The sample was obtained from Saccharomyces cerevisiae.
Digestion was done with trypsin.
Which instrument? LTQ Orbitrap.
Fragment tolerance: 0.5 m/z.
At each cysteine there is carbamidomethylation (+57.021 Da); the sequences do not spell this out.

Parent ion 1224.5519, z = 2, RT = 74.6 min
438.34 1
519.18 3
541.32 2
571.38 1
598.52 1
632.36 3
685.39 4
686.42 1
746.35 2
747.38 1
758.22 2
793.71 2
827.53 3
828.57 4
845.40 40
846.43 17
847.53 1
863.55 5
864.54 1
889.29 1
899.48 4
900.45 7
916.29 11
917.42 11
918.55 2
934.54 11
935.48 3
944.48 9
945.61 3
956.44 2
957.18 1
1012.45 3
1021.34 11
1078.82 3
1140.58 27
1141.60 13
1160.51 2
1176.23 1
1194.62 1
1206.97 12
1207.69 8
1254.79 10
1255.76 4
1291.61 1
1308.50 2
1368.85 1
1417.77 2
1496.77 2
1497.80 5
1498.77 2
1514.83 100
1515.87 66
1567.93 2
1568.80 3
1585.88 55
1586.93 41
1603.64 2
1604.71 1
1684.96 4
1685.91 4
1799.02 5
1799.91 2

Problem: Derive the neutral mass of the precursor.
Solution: 2447.089 Da, obtained as 2 × (m/z − 1.00728).

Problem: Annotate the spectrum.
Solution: 519.18 (b4-H2O) | 632.36 (b5-H2O) | 685.39 (y6) | 686.42 (y6 M+1) | 827.53 (y7-H2O) | 828.57 (y7-NH3) | 845.40 (y7) | 863.55 (b7) | 864.54 (b7 M+1) | 934.54 (b8) | 935.48 (b8 M+1) | 944.48 (y8) | 945.61 (y8 M+1) | 1021.34 (y18 2+) | 1078.82 (y19 2+) | 1140.58 (y10) | 1141.60 (y10 M+1) | 1194.62 (b10) | 1254.79 (y11) | 1255.76 (y11 M+1) | 1496.77 (y13-H2O) | 1497.80 (y13-NH3) | 1498.77 (y13-NH3 M+1) | 1514.83 (y13) | 1515.87 (y13 M+1) | 1568.80 (y14-NH3) | 1585.88 (y14) | 1586.93 (y14 M+1) | 1684.96 (y15) | 1685.91 (y15 M+1) | 1799.02 (y16) | 1799.91 (y16 M+1)

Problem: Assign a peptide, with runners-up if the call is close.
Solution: EYDELNVAPYNPVVCSGPHCK
Confidence: almost certain